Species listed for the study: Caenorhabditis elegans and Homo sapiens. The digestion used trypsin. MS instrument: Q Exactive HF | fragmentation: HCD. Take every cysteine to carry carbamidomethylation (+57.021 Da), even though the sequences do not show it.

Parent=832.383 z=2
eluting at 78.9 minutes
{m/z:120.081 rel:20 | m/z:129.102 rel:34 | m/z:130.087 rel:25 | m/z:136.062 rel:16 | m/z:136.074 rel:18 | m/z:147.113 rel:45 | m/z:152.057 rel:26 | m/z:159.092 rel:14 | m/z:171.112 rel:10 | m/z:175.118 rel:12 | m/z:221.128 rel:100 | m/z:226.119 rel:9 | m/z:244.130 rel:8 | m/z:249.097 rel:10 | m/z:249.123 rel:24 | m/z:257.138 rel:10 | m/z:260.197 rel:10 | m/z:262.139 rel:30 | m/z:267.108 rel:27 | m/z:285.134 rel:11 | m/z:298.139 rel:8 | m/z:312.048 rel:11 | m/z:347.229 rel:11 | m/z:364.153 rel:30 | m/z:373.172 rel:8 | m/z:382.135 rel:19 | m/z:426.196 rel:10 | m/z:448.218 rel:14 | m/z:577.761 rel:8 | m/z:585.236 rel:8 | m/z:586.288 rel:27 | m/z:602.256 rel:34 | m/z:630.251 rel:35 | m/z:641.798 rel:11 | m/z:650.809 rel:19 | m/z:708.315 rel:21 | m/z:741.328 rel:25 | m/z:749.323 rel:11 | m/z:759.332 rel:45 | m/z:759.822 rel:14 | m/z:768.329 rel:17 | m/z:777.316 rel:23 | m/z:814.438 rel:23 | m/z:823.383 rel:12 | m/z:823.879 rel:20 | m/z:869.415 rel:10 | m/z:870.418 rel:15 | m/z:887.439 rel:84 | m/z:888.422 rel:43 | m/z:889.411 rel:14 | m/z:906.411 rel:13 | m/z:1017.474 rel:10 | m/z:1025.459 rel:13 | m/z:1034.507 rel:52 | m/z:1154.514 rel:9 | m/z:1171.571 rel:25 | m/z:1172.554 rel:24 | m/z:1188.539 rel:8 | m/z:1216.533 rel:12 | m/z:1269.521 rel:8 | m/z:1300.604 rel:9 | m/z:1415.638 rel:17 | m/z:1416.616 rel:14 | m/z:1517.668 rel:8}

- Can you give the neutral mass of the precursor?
  1662.751 Da, the result of (m/z minus 1.00728) times 2.

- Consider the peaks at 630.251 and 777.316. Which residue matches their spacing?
  The separation is 147.065, consistent with phenylalanine (F) at residue mass 147.068.

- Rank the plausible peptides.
  1. TFDEHFPRGEWDK, 0.99

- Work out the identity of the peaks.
  imm(F) at 120.081, y1-H2O+ at 129.102, y1-NH3+ at 130.087, y1+ at 147.113, imm(W) at 159.092, a2+ at 221.128, y2-H2O+ at 244.130, internal-EH-H2O at 249.097, b2+ at 249.123, internal-HF-CO at 257.138, y2+ at 262.139, internal-EH at 267.108, internal-HF at 285.134, b3+ at 364.153, internal-DEH at 382.135, y3+ at 448.218, y9-NH3++ at 577.761, y9++ at 586.288, a5+ at 602.256, b5+ at 630.251, y10-H2O++ at 641.798, y10++ at 650.809, y11++ at 708.315, internal-PRGEWD at 741.328, a6+ at 749.323, b12++ at 759.332, b6+ at 777.316, precursor-H2O++ at 823.383, precursor-NH3++ at 823.879, y7-H2O+ at 869.415, y7-NH3+ at 870.418, y7+ at 887.439, y8-NH3+ at 1017.474, y8+ at 1034.507, y9+ at 1171.571, a10+ at 1188.539, b10+ at 1216.533, y10+ at 1300.604, y11+ at 1415.638, b12+ at 1517.668

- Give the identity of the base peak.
  m/z 221.128 is labelled a2+, which refers to the first 2 residues (TF), charge 1+, minus CO.

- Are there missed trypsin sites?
  Yes, 1: after R8.

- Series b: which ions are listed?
  b2, b3, b5, b6, b10 and b12.